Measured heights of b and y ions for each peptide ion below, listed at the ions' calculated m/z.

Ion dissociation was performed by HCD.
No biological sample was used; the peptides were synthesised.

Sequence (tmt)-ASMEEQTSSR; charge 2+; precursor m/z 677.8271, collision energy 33
* Mz 175.12 Int 86 = y1
* Mz 301.21 Int 83 = b1
* Mz 388.24 Int 20 = b2
* Mz 450.23 Int 17 = y4
* Mz 519.28 Int 24 = b3
* Mz 578.29 Int 87 = y5
* Mz 648.32 Int 100 = b4
* Mz 707.33 Int 65 = y6
* Mz 777.37 Int 93 = b5
* Mz 836.37 Int 32 = y7
* Mz 905.42 Int 54 = b6
* Mz 967.41 Int 37 = y8
* Mz 1006.47 Int 50 = b7
* Mz 1054.45 Int 80 = y9
* Mz 1093.50 Int 27 = b8
* Mz 1180.54 Int 39 = b9

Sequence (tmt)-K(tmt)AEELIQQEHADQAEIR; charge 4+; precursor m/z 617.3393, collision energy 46
* Mz 175.12 Int 25 = y1
* Mz 288.20 Int 30 = y2
* Mz 294.22 Int 3 = b1²⁺
* Mz 329.74 Int 4 = b2²⁺
* Mz 394.26 Int 22 = b3²⁺
* Mz 417.25 Int 2 = y3
* Mz 458.78 Int 100 = b4²⁺
* Mz 470.24 Int 2 = y8²⁺
* Mz 488.28 Int 5 = y4
* Mz 515.32 Int 72 = b5²⁺
* Mz 555.65 Int 1 = b10³⁺
* Mz 571.86 Int 25 = b6²⁺
* Mz 587.43 Int 3 = b1
* Mz 616.34 Int 21 = y5
* Mz 617.67 Int 2 = b12³⁺
* Mz 635.89 Int 15 = b7²⁺
* Mz 658.47 Int 1 = b2
* Mz 699.92 Int 4 = b8²⁺
* Mz 731.37 Int 9 = y6
* Mz 764.44 Int 2 = b9²⁺
* Mz 787.51 Int 3 = b3
* Mz 802.41 Int 14 = y7
* Mz 916.55 Int 9 = b4
* Mz 939.46 Int 5 = y8
* Mz 940.46 Int 2 = y16²⁺
* Mz 1029.63 Int 6 = b5
* Mz 1068.51 Int 1 = y9
* Mz 1142.72 Int 3 = b6

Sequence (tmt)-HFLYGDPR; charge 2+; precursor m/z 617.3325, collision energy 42
* Mz 175.12 Int 44 = y1
* Mz 272.17 Int 100 = y2
* Mz 367.23 Int 23 = b1
* Mz 514.30 Int 14 = b2
* Mz 627.38 Int 7 = b3
* Mz 790.44 Int 2 = b4
* Mz 962.49 Int 5 = b6

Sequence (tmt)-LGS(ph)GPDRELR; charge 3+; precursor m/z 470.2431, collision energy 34
* Mz 175.12 Int 58 = y1
* Mz 287.18 Int 97 = y4²⁺
* Mz 288.20 Int 100 = y2
* Mz 343.25 Int 13 = b1
* Mz 344.69 Int 3 = y5²⁺
* Mz 393.22 Int 7 = y6²⁺
* Mz 400.28 Int 11 = b2
* Mz 417.25 Int 27 = y3
* Mz 421.73 Int 38 = y7²⁺

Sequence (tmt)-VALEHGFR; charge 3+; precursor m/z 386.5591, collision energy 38
* Mz 175.12 Int 28 = y1
* Mz 258.64 Int 22 = y4²⁺
* Mz 322.19 Int 7 = y2
* Mz 329.24 Int 52 = b1
* Mz 379.21 Int 60 = y3
* Mz 390.23 Int 1 = b5²⁺
* Mz 400.28 Int 100 = b2
* Mz 513.36 Int 33 = b3
* Mz 516.27 Int 22 = y4
* Mz 642.40 Int 15 = b4
* Mz 645.31 Int 6 = y5
* Mz 758.39 Int 2 = y6
* Mz 829.43 Int 3 = y7

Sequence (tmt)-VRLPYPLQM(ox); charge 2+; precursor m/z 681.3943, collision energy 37
* Mz 166.05 Int 17 = y1
* Mz 294.11 Int 9 = y2
* Mz 329.24 Int 6 = b1
* Mz 348.24 Int 5 = b4²⁺
* Mz 407.20 Int 2 = y3
* Mz 429.77 Int 35 = b5²⁺
* Mz 478.30 Int 100 = b6²⁺
* Mz 485.34 Int 15 = b2
* Mz 504.25 Int 15 = y4
* Mz 534.84 Int 73 = b7²⁺
* Mz 598.42 Int 10 = b3
* Mz 598.87 Int 94 = b8²⁺
* Mz 695.48 Int 3 = b4
* Mz 858.54 Int 57 = b5
* Mz 955.59 Int 7 = b6
* Mz 1033.55 Int 2 = y8
* Mz 1068.68 Int 42 = b7
* Mz 1196.74 Int 6 = b8

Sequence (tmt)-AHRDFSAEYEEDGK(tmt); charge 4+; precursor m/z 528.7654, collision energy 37
* Mz 188.64 Int 1 = y1²⁺
* Mz 217.15 Int 3 = y2²⁺
* Mz 274.67 Int 3 = y3²⁺
* Mz 355.20 Int 4 = b4²⁺
* Mz 376.28 Int 14 = y1
* Mz 433.30 Int 47 = y2
* Mz 472.25 Int 4 = b6²⁺
* Mz 507.77 Int 15 = b7²⁺
* Mz 548.32 Int 32 = y3
* Mz 572.29 Int 100 = b8²⁺
* Mz 653.82 Int 37 = b9²⁺
* Mz 677.37 Int 13 = y4
* Mz 718.34 Int 30 = b10²⁺
* Mz 782.87 Int 4 = b11²⁺
* Mz 1143.57 Int 2 = b8

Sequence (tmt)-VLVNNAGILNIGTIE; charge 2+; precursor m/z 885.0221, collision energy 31
* Mz 148.06 Int 6 = y1
* Mz 261.14 Int 33 = y2
* Mz 329.24 Int 10 = b1
* Mz 362.19 Int 4 = y3
* Mz 419.21 Int 12 = y4
* Mz 442.32 Int 13 = b2
* Mz 532.30 Int 10 = y5
* Mz 541.39 Int 22 = b3
* Mz 646.34 Int 3 = y6
* Mz 655.43 Int 15 = b4
* Mz 769.48 Int 21 = b5
* Mz 840.51 Int 35 = b6
* Mz 897.54 Int 100 = b7
* Mz 1010.62 Int 74 = b8
* Mz 1123.70 Int 33 = b9
* Mz 1237.75 Int 24 = b10
* Mz 1350.83 Int 8 = b11
* Mz 1407.85 Int 2 = b12

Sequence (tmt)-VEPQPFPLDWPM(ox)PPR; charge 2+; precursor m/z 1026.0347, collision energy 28
* Mz 175.12 Int 2 = y1
* Mz 272.17 Int 1 = y2
* Mz 329.24 Int 26 = b1
* Mz 369.22 Int 11 = y3
* Mz 458.28 Int 100 = b2
* Mz 555.33 Int 3 = b3
* Mz 562.78 Int 2 = y9²⁺
* Mz 613.31 Int 7 = y5
* Mz 683.39 Int 29 = b4
* Mz 684.84 Int 3 = y11²⁺
* Mz 797.40 Int 5 = y13²⁺
* Mz 799.39 Int 76 = y6
* Mz 861.92 Int 2 = y14²⁺
* Mz 914.42 Int 2 = y7
* Mz 927.51 Int 11 = b6
* Mz 1124.56 Int 6 = y9
* Mz 1137.65 Int 2 = b8
* Mz 1252.68 Int 45 = b9
* Mz 1368.68 Int 6 = y11
* Mz 1438.76 Int 3 = b10
* Mz 1593.79 Int 8 = y13
* Mz 1722.83 Int 1 = y14

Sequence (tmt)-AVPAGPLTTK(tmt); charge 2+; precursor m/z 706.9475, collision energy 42
* Mz 301.21 Int 100 = b1
* Mz 376.28 Int 14 = y1
* Mz 400.28 Int 40 = b2
* Mz 477.32 Int 12 = y2
* Mz 497.33 Int 2 = b3
* Mz 568.37 Int 3 = b4
* Mz 578.37 Int 12 = y3
* Mz 625.39 Int 4 = b5
* Mz 691.46 Int 2 = y4
* Mz 788.51 Int 5 = y5
* Mz 845.53 Int 7 = y6
* Mz 916.57 Int 3 = y7
* Mz 1013.62 Int 10 = y8
* Mz 1112.69 Int 1 = y9

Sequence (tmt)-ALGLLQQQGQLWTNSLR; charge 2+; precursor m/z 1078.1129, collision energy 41
* Mz 175.12 Int 37 = y1
* Mz 288.20 Int 8 = y2
* Mz 301.21 Int 100 = b1
* Mz 375.24 Int 8 = y3
* Mz 414.29 Int 45 = b2
* Mz 471.31 Int 95 = b3
* Mz 489.28 Int 9 = y4
* Mz 584.40 Int 66 = b4
* Mz 590.33 Int 12 = y5
* Mz 697.48 Int 29 = b5
* Mz 776.40 Int 8 = y6
* Mz 825.54 Int 15 = b6
* Mz 889.49 Int 6 = y7
* Mz 953.60 Int 5 = b7
* Mz 1017.55 Int 2 = y8
* Mz 1074.57 Int 8 = y9
* Mz 1081.66 Int 2 = b8
* Mz 1138.68 Int 2 = b9
* Mz 1202.63 Int 5 = y10
* Mz 1266.74 Int 3 = b10
* Mz 1330.69 Int 4 = y11
* Mz 1458.74 Int 4 = y12
* Mz 1571.83 Int 4 = y13
* Mz 1741.93 Int 3 = y15
* Mz 1855.02 Int 1 = y16

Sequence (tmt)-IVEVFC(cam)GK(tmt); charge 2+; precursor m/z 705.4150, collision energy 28
* Mz 343.25 Int 100 = b1
* Mz 376.28 Int 10 = y1
* Mz 433.30 Int 26 = y2
* Mz 442.32 Int 48 = b2
* Mz 571.37 Int 50 = b3
* Mz 593.33 Int 27 = y3
* Mz 670.43 Int 29 = b4
* Mz 740.40 Int 34 = y4
* Mz 817.50 Int 10 = b5
* Mz 839.46 Int 16 = y5
* Mz 968.51 Int 16 = y6
* Mz 977.53 Int 4 = b6
* Mz 1067.58 Int 26 = y7

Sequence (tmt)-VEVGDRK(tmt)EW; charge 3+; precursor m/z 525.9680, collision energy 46
* Mz 205.10 Int 8 = y1
* Mz 329.24 Int 44 = b1
* Mz 424.25 Int 13 = y4²⁺
* Mz 443.25 Int 9 = b6²⁺
* Mz 458.28 Int 100 = b2
* Mz 557.35 Int 18 = b3
* Mz 559.81 Int 7 = y7²⁺
* Mz 614.37 Int 14 = b4
* Mz 624.33 Int 4 = y8²⁺
* Mz 691.40 Int 15 = y3
* Mz 729.40 Int 40 = b5
* Mz 885.50 Int 13 = b6
* Mz 1019.55 Int 3 = y6

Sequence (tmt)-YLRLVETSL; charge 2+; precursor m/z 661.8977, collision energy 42
* Mz 132.10 Int 57 = y1
* Mz 219.13 Int 100 = y2
* Mz 320.18 Int 9 = y3
* Mz 388.26 Int 25 = b4²⁺
* Mz 393.23 Int 77 = b1
* Mz 437.79 Int 23 = b5²⁺
* Mz 502.31 Int 91 = b6²⁺
* Mz 506.32 Int 61 = b2
* Mz 552.83 Int 23 = b7²⁺
* Mz 596.35 Int 34 = b8²⁺
* Mz 775.50 Int 7 = b4
* Mz 817.48 Int 18 = y7
* Mz 874.57 Int 7 = b5
* Mz 930.56 Int 18 = y8
* Mz 1003.61 Int 14 = b6
* Mz 1104.66 Int 5 = b7